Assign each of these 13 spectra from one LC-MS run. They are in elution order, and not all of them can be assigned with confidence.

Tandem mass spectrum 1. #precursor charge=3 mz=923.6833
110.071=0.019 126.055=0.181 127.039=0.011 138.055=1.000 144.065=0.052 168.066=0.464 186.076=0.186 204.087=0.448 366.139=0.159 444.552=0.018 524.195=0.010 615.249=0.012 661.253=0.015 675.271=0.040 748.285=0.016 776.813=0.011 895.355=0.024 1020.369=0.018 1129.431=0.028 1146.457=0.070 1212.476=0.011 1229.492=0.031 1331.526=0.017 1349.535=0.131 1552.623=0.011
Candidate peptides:
- HN(HexNAc4Hex5)FSHC(cam)C(cam)GK, probability 0.90
PTMs: an N-glycan of composition HexNAc4Hex5 on N2, carbamidomethylation on C6 and carbamidomethylation on C7 | Molecular formula: C108H169N21O59S2 | Matched intensity: 89% | Backbone bonds with an ion: 4 of 8 | From protein: Afamin (Afm, O89020)
Fragment annotation:
110.071=0.019 [immonium H] 126.055=0.181 [?] 127.039=0.011 [?] 138.055=1.000 [ox HexNAc fragment] 144.065=0.052 [ox HexNAc fragment] 168.066=0.464 [ox HexNAc-2H2O] 186.076=0.186 [ox HexNAc-H2O] 204.087=0.448 [ox HexNAc] 366.139=0.159 [ox HexHexNAc] 444.552=0.018 [?] 524.195=0.010 [y4] 615.249=0.012 [?] 661.253=0.015 [y5] 675.271=0.040 [Y1(2+)] 748.285=0.016 [y6] 776.813=0.011 [Y2(2+)] 895.355=0.024 [y7] 1020.369=0.018 [?] 1129.431=0.028 [?] 1146.457=0.070 [Y0] 1212.476=0.011 [?] 1229.492=0.031 [?] 1331.526=0.017 [?] 1349.535=0.131 [Y1] 1552.623=0.011 [Y2]

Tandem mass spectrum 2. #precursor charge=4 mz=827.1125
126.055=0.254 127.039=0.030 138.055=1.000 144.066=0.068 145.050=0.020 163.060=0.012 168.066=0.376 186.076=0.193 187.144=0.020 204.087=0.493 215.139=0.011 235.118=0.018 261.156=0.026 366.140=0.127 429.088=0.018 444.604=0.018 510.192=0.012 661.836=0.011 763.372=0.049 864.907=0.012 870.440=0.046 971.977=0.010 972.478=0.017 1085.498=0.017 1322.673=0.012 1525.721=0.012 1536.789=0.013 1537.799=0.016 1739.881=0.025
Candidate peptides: no confident match

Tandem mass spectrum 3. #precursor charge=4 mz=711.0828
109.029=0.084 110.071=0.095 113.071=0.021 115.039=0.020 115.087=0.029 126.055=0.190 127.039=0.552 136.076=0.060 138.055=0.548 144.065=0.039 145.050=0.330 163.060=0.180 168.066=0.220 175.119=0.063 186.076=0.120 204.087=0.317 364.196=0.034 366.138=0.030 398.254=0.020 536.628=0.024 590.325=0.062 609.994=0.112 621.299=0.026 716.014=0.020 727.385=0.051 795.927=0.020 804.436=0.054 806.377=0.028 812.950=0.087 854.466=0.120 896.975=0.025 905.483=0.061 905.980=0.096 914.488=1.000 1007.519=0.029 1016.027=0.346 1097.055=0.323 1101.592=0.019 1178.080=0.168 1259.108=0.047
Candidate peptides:
- LQRVN(HexNAc2Hex5)SSLHSQISR, probability 0.90
PTMs: an N-glycan of composition HexNAc2Hex5 on N5 | Molecular formula: C113H193N27O57 | Matched intensity: 65% | Backbone bonds with an ion: 4 of 13 | From protein: Laminin subunit gamma-1 (Lamc1, P02468)
Fragment annotation:
109.029=0.084 [?] 110.071=0.095 [immonium H] 113.071=0.021 [?] 115.039=0.020 [?] 115.087=0.029 [?] 126.055=0.190 [?] 127.039=0.552 [?] 136.076=0.060 [?] 138.055=0.548 [ox HexNAc fragment] 144.065=0.039 [ox HexNAc fragment] 145.050=0.330 [?] 163.060=0.180 [?] 168.066=0.220 [ox HexNAc-2H2O] 175.119=0.063 [y1] 186.076=0.120 [ox HexNAc-H2O] 204.087=0.317 [ox HexNAc] 364.196=0.034 [y6(2+)] 366.138=0.030 [ox HexHexNAc] 398.254=0.020 [b3] 536.628=0.024 [?] 590.325=0.062 [y5] 609.994=0.112 [Y1(3+)] 621.299=0.026 [?] 716.014=0.020 [?] 727.385=0.051 [y6] 795.927=0.020 [?] 804.436=0.054 [?] 806.377=0.028 [?] 812.950=0.087 [Y0(2+)] 854.466=0.120 [?] 896.975=0.025 [?] 905.483=0.061 [?] 905.980=0.096 [?] 914.488=1.000 [Y1(2+)] 1007.519=0.029 [?] 1016.027=0.346 [Y2(2+)] 1097.055=0.323 [Y3(2+)] 1101.592=0.019 [?] 1178.080=0.168 [Y4(2+)] 1259.108=0.047 [Y5(2+)]

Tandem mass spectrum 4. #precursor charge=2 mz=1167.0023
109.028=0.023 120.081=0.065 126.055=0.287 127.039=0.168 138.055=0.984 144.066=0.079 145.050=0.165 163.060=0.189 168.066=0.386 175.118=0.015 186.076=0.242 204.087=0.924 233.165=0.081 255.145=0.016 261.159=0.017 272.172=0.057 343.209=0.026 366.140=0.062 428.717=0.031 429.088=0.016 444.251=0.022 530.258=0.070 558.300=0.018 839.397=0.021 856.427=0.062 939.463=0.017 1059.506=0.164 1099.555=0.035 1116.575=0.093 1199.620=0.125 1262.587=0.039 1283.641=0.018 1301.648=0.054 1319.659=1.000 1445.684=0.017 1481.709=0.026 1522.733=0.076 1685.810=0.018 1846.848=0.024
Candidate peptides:
- FLPSN(HexNAc2Hex5)NTAPR, probability 0.90
PTMs: an N-glycan of composition HexNAc2Hex5 on N5 | Molecular formula: C95H153N17O50 | Matched intensity: 75% | Backbone bonds with an ion: 6 of 9 | From protein: Potassium-transporting ATPase subunit beta (Atp4b, P50992)
Fragment annotation:
109.028=0.023 [?] 120.081=0.065 [immonium F] 126.055=0.287 [?] 127.039=0.168 [?] 138.055=0.984 [ox HexNAc fragment] 144.066=0.079 [ox HexNAc fragment] 145.050=0.165 [?] 163.060=0.189 [?] 168.066=0.386 [ox HexNAc-2H2O] 175.118=0.015 [y1] 186.076=0.242 [ox HexNAc-H2O] 204.087=0.924 [ox HexNAc] 233.165=0.081 [a2] 255.145=0.016 [y2-NH3] 261.159=0.017 [b2] 272.172=0.057 [y2] 343.209=0.026 [y3] 366.140=0.062 [ox HexHexNAc] 428.717=0.031 [y8(2+)] 429.088=0.016 [?] 444.251=0.022 [y4] 530.258=0.070 [?] 558.300=0.018 [y5] 839.397=0.021 [y8-NH3] 856.427=0.062 [y8] 939.463=0.017 [?] 1059.506=0.164 [?] 1099.555=0.035 [?] 1116.575=0.093 [Y0] 1199.620=0.125 [?] 1262.587=0.039 [?] 1283.641=0.018 [?] 1301.648=0.054 [?] 1319.659=1.000 [Y1] 1445.684=0.017 [?] 1481.709=0.026 [?] 1522.733=0.076 [Y2] 1685.810=0.018 [?] 1846.848=0.024 [Y4]

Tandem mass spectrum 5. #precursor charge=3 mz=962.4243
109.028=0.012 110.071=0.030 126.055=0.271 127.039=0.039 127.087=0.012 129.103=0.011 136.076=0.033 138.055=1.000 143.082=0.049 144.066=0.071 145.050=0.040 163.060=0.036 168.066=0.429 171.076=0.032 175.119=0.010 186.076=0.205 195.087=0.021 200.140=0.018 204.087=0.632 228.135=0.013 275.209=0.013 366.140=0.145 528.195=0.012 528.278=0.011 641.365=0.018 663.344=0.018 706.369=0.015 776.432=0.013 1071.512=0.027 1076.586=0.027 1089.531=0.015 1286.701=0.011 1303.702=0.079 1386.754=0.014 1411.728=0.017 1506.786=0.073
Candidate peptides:
- N(HexNAc3Hex6)ITAQIC(cam)IDKK, probability 0.90
PTMs: an N-glycan of composition HexNAc3Hex6 on N1 and carbamidomethylation on C7 | Molecular formula: C115H197N19O63S | Matched intensity: 80% | Backbone bonds with an ion: 4 of 10 | From protein: Collagen alpha-1(VI) chain (Col6a1, Q04857)
Fragment annotation:
109.028=0.012 [?] 110.071=0.030 [?] 126.055=0.271 [?] 127.039=0.039 [?] 127.087=0.012 [?] 129.103=0.011 [y1-H2O] 136.076=0.033 [?] 138.055=1.000 [ox HexNAc fragment] 143.082=0.049 [?] 144.066=0.071 [ox HexNAc fragment] 145.050=0.040 [?] 163.060=0.036 [?] 168.066=0.429 [ox HexNAc-2H2O] 171.076=0.032 [?] 175.119=0.010 [?] 186.076=0.205 [ox HexNAc-H2O] 195.087=0.021 [?] 200.140=0.018 [a2] 204.087=0.632 [ox HexNAc] 228.135=0.013 [b2] 275.209=0.013 [y2] 366.140=0.145 [ox HexHexNAc] 528.195=0.012 [ox Hex2HexNAc] 528.278=0.011 [b5] 641.365=0.018 [b6] 663.344=0.018 [y5] 706.369=0.015 [?] 776.432=0.013 [y6] 1071.512=0.027 [?] 1076.586=0.027 [y9] 1089.531=0.015 [?] 1286.701=0.011 [?] 1303.702=0.079 [Y0] 1386.754=0.014 [?] 1411.728=0.017 [?] 1506.786=0.073 [Y1]

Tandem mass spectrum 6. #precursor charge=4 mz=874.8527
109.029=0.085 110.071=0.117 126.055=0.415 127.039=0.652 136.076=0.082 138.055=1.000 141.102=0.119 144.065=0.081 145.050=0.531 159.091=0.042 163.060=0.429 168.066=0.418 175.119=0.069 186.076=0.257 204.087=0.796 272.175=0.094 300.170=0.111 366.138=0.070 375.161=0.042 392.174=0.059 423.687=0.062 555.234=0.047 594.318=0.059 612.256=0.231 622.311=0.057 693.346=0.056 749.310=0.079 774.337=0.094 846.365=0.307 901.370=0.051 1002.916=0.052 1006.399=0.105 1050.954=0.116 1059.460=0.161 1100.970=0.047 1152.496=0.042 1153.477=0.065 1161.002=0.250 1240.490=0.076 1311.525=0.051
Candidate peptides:
- IWQGHAN(HexNAc2Hex6)ASFC(cam)PHGYGC(cam)R, probability 0.90
PTMs: an N-glycan of composition HexNAc2Hex6 on N7, carbamidomethylation on C11 and carbamidomethylation on C17 | Molecular formula: C144H214N32O65S2 | Matched intensity: 67% | Backbone bonds with an ion: 14 of 17 | From protein: Laminin subunit alpha-5 (Lama5, Q61001)
Fragment annotation:
109.029=0.085 [?] 110.071=0.117 [immonium H] 126.055=0.415 [?] 127.039=0.652 [?] 136.076=0.082 [immonium Y] 138.055=1.000 [ox HexNAc fragment] 141.102=0.119 [?] 144.065=0.081 [ox HexNAc fragment] 145.050=0.531 [?] 159.091=0.042 [immonium W] 163.060=0.429 [?] 168.066=0.418 [ox HexNAc-2H2O] 175.119=0.069 [y1] 186.076=0.257 [ox HexNAc-H2O] 204.087=0.796 [ox HexNAc] 272.175=0.094 [a2] 300.170=0.111 [b2] 366.138=0.070 [ox HexHexNAc] 375.161=0.042 [y6(2+)] 392.174=0.059 [y3] 423.687=0.062 [y7(2+)] 555.234=0.047 [y4] 594.318=0.059 [a5] 612.256=0.231 [y5] 622.311=0.057 [b5] 693.346=0.056 [b6] 749.310=0.079 [y6] 774.337=0.094 [Y1(3+)] 846.365=0.307 [y7] 901.370=0.051 [y16-NH3(2+)] 1002.916=0.052 [y17(2+)] 1006.399=0.105 [y8] 1050.954=0.116 [?] 1059.460=0.161 [Y0(2+)] 1100.970=0.047 [?] 1152.496=0.042 [?] 1153.477=0.065 [y9] 1161.002=0.250 [Y1(2+)] 1240.490=0.076 [y10] 1311.525=0.051 [y11]

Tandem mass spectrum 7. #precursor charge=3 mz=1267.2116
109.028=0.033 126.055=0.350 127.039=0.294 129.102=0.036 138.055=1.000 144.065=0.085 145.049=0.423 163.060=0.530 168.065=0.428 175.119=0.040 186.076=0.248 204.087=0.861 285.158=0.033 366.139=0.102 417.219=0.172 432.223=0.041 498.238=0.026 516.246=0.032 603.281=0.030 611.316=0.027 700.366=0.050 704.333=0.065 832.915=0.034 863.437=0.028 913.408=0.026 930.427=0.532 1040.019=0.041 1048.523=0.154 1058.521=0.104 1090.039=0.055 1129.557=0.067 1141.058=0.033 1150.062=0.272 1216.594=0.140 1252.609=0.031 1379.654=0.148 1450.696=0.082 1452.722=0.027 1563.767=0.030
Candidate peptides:
- LGN(HexNAc2Hex8)FTLAYSAKPETADNQR picked at isotope +1, probability 0.90
PTMs: an N-glycan of composition HexNAc2Hex8 on N3 | Molecular formula: C155H248N28O81 | Matched intensity: 72% | Backbone bonds with an ion: 13 of 18 | From protein: Ecto-ADP-ribosyltransferase 3 (Art3, Q8R2G4)
Fragment annotation:
109.028=0.033 [?] 126.055=0.350 [?] 127.039=0.294 [?] 129.102=0.036 [?] 138.055=1.000 [ox HexNAc fragment] 144.065=0.085 [ox HexNAc fragment] 145.049=0.423 [?] 163.060=0.530 [?] 168.065=0.428 [ox HexNAc-2H2O] 175.119=0.040 [y1] 186.076=0.248 [ox HexNAc-H2O] 204.087=0.861 [ox HexNAc] 285.158=0.033 [b3] 366.139=0.102 [ox HexHexNAc] 417.219=0.172 [y3] 432.223=0.041 [b4] 498.238=0.026 [?] 516.246=0.032 [b5-NH3] 603.281=0.030 [y5] 611.316=0.027 [?] 700.366=0.050 [b7-NH3] 704.333=0.065 [y6] 832.915=0.034 [y15(2+)] 863.437=0.028 [b8-NH3] 913.408=0.026 [y8-NH3] 930.427=0.532 [y8] 1040.019=0.041 [?] 1048.523=0.154 [Y0(2+)] 1058.521=0.104 [y9] 1090.039=0.055 [?] 1129.557=0.067 [y10] 1141.058=0.033 [?] 1150.062=0.272 [Y1(2+)] 1216.594=0.140 [y11] 1252.609=0.031 [?] 1379.654=0.148 [y12] 1450.696=0.082 [y13] 1452.722=0.027 [?] 1563.767=0.030 [y14]

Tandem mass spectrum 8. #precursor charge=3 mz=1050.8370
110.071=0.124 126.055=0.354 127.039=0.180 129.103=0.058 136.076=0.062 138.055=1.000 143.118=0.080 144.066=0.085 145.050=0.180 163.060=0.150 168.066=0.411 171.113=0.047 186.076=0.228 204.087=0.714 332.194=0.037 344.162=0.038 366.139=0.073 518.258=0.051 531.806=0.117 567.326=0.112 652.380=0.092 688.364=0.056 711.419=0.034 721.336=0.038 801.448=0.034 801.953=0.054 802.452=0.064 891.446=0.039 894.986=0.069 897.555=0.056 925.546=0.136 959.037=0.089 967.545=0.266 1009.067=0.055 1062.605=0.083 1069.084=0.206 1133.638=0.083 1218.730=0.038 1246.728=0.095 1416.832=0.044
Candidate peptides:
- LRAEQITIHAIGIGEAN(HexNAc2Hex5)K, probability 0.90
PTMs: an N-glycan of composition HexNAc2Hex5 on N17 | Molecular formula: C130H220N28O61 | Matched intensity: 78% | Backbone bonds with an ion: 8 of 17 | From protein: Collagen alpha-5(VI) chain (Col6a5, A6H584)
Fragment annotation:
110.071=0.124 [immonium H] 126.055=0.354 [?] 127.039=0.180 [?] 129.103=0.058 [y1-H2O] 136.076=0.062 [?] 138.055=1.000 [ox HexNAc fragment] 143.118=0.080 [int. IG-CO] 144.066=0.085 [ox HexNAc fragment] 145.050=0.180 [?] 163.060=0.150 [?] 168.066=0.411 [ox HexNAc-2H2O] 171.113=0.047 [int. IG] 186.076=0.228 [ox HexNAc-H2O] 204.087=0.714 [ox HexNAc] 332.194=0.037 [y3] 344.162=0.038 [?] 366.139=0.073 [ox HexHexNAc] 518.258=0.051 [y5] 531.806=0.117 [b9(2+)] 567.326=0.112 [b10(2+)] 652.380=0.092 [b12(2+)] 688.364=0.056 [y7] 711.419=0.034 [b6] 721.336=0.038 [?] 801.448=0.034 [y8] 801.953=0.054 [b15(2+)] 802.452=0.064 [b15(2+) M+1] 891.446=0.039 [?] 894.986=0.069 [?] 897.555=0.056 [a8] 925.546=0.136 [b8] 959.037=0.089 [?] 967.545=0.266 [Y0(2+)] 1009.067=0.055 [?] 1062.605=0.083 [b9] 1069.084=0.206 [Y1(2+)] 1133.638=0.083 [b10] 1218.730=0.038 [a11] 1246.728=0.095 [b11] 1416.832=0.044 [b13]

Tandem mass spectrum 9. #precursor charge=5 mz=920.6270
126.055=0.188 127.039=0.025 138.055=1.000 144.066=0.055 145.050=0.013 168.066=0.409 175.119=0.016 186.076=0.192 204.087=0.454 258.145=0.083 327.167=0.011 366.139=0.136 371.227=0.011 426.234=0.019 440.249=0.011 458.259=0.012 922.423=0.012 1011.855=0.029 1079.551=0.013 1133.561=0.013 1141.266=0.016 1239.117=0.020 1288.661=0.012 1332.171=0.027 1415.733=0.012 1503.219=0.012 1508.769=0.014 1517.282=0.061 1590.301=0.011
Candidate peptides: no reliable match

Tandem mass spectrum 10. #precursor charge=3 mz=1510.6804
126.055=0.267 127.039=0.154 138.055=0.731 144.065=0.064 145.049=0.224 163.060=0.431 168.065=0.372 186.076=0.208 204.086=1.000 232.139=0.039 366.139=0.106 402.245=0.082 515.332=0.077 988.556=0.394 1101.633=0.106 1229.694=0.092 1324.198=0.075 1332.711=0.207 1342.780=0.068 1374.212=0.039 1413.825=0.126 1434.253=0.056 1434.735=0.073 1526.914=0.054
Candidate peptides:
- NGSAGQLSQSAHLALQLPYNVLGLGR with an N-glycan of about 1865 Da, composition not settled, taking the precursor as the M+1 isotope peak, probability 0.90
Fragment annotation:
126.055=0.267 [?] 127.039=0.154 [?] 138.055=0.731 [ox HexNAc fragment] 144.065=0.064 [ox HexNAc fragment] 145.049=0.224 [?] 163.060=0.431 [?] 168.065=0.372 [ox HexNAc-2H2O] 186.076=0.208 [ox HexNAc-H2O] 204.086=1.000 [ox HexNAc] 232.139=0.039 [y2] 366.139=0.106 [ox HexHexNAc] 402.245=0.082 [y4] 515.332=0.077 [y5] 988.556=0.394 [y9] 1101.633=0.106 [y10] 1229.694=0.092 [y11] 1324.198=0.075 [?] 1332.711=0.207 [Y0(2+)] 1342.780=0.068 [y12] 1374.212=0.039 [?] 1413.825=0.126 [y13] 1434.253=0.056 [Y1(2+)] 1434.735=0.073 [?] 1526.914=0.054 [y14]

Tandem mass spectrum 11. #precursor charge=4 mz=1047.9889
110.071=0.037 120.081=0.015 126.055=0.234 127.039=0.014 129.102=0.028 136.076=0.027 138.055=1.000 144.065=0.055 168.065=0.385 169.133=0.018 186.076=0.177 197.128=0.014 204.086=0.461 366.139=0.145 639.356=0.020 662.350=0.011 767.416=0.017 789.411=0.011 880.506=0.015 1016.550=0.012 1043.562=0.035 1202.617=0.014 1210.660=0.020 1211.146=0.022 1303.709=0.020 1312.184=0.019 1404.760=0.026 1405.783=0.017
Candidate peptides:
- LGSFDGLVNLTFIYLQHNQLK with an N-glycan of about 1769 Da, composition not settled, probability 0.90
Fragment annotation:
110.071=0.037 [immonium H] 120.081=0.015 [immonium F] 126.055=0.234 [?] 127.039=0.014 [?] 129.102=0.028 [y1-H2O] 136.076=0.027 [immonium Y] 138.055=1.000 [ox HexNAc fragment] 144.065=0.055 [ox HexNAc fragment] 168.065=0.385 [ox HexNAc-2H2O] 169.133=0.018 [?] 186.076=0.177 [ox HexNAc-H2O] 197.128=0.014 [?] 204.086=0.461 [ox HexNAc] 366.139=0.145 [ox HexHexNAc] 639.356=0.020 [y5] 662.350=0.011 [?] 767.416=0.017 [y6] 789.411=0.011 [b8] 880.506=0.015 [y7] 1016.550=0.012 [b10] 1043.562=0.035 [y8] 1202.617=0.014 [?] 1210.660=0.020 [Y0(2+)] 1211.146=0.022 [?] 1303.709=0.020 [y10] 1312.184=0.019 [Y1(2+)] 1404.760=0.026 [y11] 1405.783=0.017 [?]

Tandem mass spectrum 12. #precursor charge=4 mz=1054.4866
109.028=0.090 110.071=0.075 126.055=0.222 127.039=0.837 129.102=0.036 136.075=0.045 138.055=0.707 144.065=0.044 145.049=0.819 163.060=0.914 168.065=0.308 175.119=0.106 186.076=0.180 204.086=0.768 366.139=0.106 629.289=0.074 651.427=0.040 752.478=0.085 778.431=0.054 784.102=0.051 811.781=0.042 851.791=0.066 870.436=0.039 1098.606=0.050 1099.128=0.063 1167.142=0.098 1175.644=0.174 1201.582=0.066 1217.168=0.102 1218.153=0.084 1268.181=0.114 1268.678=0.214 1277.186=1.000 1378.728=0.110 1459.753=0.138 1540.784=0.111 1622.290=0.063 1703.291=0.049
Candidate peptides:
- EIDRDQLMTVLAN(HexNAc2Hex9)VTHLLIR, probability 0.90
PTMs: an N-glycan of composition HexNAc2Hex9 on N13 | Molecular formula: C172H292N32O86S | Matched intensity: 52% | Backbone bonds with an ion: 6 of 19 | From protein: Laminin subunit alpha-1 (Lama1, P19137)
Fragment annotation:
109.028=0.090 [?] 110.071=0.075 [immonium H] 126.055=0.222 [?] 127.039=0.837 [?] 129.102=0.036 [?] 136.075=0.045 [?] 138.055=0.707 [ox HexNAc fragment] 144.065=0.044 [ox HexNAc fragment] 145.049=0.819 [?] 163.060=0.914 [?] 168.065=0.308 [ox HexNAc-2H2O] 175.119=0.106 [y1] 186.076=0.180 [ox HexNAc-H2O] 204.086=0.768 [ox HexNAc] 366.139=0.106 [ox HexHexNAc] 629.289=0.074 [b5] 651.427=0.040 [y5] 752.478=0.085 [y6] 778.431=0.054 [?] 784.102=0.051 [Y0(3+)] 811.781=0.042 [?] 851.791=0.066 [Y1(3+)] 870.436=0.039 [b7] 1098.606=0.050 [?] 1099.128=0.063 [?] 1167.142=0.098 [?] 1175.644=0.174 [Y0(2+)] 1201.582=0.066 [b10] 1217.168=0.102 [?] 1218.153=0.084 [?] 1268.181=0.114 [?] 1268.678=0.214 [?] 1277.186=1.000 [Y1(2+)] 1378.728=0.110 [Y2(2+)] 1459.753=0.138 [Y3(2+)] 1540.784=0.111 [Y4(2+)] 1622.290=0.063 [?] 1703.291=0.049 [?]

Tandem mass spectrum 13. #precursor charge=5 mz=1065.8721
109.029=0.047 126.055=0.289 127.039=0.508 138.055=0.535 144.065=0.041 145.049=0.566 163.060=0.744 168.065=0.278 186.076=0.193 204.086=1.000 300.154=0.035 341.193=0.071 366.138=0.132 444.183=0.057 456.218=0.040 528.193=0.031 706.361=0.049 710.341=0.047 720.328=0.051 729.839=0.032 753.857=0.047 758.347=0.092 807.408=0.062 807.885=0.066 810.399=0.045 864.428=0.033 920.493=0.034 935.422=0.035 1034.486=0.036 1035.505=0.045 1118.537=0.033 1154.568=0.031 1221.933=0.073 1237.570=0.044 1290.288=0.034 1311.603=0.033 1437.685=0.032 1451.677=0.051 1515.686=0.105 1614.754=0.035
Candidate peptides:
- RGDDLYTN(HexNAc2Hex9)VTVSLVEALVGFEM(ox)DITHLDGHK, probability 0.90
PTMs: an N-glycan of composition HexNAc2Hex9 on N8 and oxidation on M22 | Molecular formula: C221H354N42O106S | Matched intensity: 57% | Backbone bonds with an ion: 14 of 30 | From protein: DnaJ homolog subfamily B member 11 (Dnajb11, Q99KV1)
Fragment annotation:
109.029=0.047 [?] 126.055=0.289 [?] 127.039=0.508 [?] 138.055=0.535 [ox HexNAc fragment] 144.065=0.041 [ox HexNAc fragment] 145.049=0.566 [?] 163.060=0.744 [?] 168.065=0.278 [ox HexNAc-2H2O] 186.076=0.193 [ox HexNAc-H2O] 204.086=1.000 [ox HexNAc] 300.154=0.035 [int. VEA] 341.193=0.071 [y3] 366.138=0.132 [ox HexHexNAc] 444.183=0.057 [b4] 456.218=0.040 [y4] 528.193=0.031 [ox Hex2HexNAc] 706.361=0.049 [y6] 710.341=0.047 [?] 720.328=0.051 [b6] 729.839=0.032 [y12(2+)] 753.857=0.047 [?] 758.347=0.092 [y13(2+)] 807.408=0.062 [y7] 807.885=0.066 [y14(2+)] 810.399=0.045 [?] 864.428=0.033 [y15(2+)] 920.493=0.034 [y8] 935.422=0.035 [b8] 1034.486=0.036 [b9] 1035.505=0.045 [?] 1118.537=0.033 [?] 1154.568=0.031 [?] 1221.933=0.073 [Y1(3+)] 1237.570=0.044 [?] 1290.288=0.034 [?] 1311.603=0.033 [y11] 1437.685=0.032 [b26-H2O(2+)] 1451.677=0.051 [Y5(3+)] 1515.686=0.105 [y13] 1614.754=0.035 [y14]

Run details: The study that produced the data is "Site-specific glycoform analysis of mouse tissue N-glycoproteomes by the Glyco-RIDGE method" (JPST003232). The sample was prepared from Mus musculus. The study maps site-specific N-glycoforms across six mouse tissues (kidney, liver, pancreas, spleen, stomach, testis) to compare glycan heterogeneity between tissues. It uses an MS1-based glycopeptide detection method (Glyco-RIDGE). Glycopeptides were desialylated and some were fractionated on reversed-phase (ODS) before LC-MS. Recorded for this sample: material: stomach. For digestion, trypsin was used. MS instrument: LTQ Orbitrap Velos.